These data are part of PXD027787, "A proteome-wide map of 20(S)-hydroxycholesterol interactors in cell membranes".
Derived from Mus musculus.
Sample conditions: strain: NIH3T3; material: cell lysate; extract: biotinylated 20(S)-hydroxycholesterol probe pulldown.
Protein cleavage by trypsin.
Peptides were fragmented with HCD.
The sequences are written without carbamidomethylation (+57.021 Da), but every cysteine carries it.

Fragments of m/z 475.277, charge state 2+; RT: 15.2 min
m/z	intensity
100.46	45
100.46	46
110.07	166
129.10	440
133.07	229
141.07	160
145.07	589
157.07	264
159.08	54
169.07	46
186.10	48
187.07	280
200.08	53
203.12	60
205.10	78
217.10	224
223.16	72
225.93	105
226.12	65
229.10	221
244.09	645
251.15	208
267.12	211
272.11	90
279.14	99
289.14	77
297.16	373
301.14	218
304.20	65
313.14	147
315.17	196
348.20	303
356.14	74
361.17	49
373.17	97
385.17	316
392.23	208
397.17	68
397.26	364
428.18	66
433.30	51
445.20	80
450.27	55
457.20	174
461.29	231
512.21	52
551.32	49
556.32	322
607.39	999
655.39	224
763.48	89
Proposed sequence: ADGVPIHLK
Conf.: 95%
Modifications: none; Elemental formula: C43H72N12O12; Calculated mass: 948.5393 Da; Source protein: Cytochrome c oxidase subunit 7A2-like, mitochondrial (Cox7a2l, Q99KD6); Organism: Mus musculus; Observed mass: 948.539 Da; Order not shown by the fragments: A1-D2, P5-I6, H7-K9
Labelled peaks: 397.26 y(3), 607.39 y(5), 304.20 y(5) 2+, 763.48 y(7), 187.07 b(2), 244.09 b(3), 129.10 y(1)-H2O, 159.08 a(2), 348.20 int(PIH), 461.29 int(PIHL), 110.07 imm. H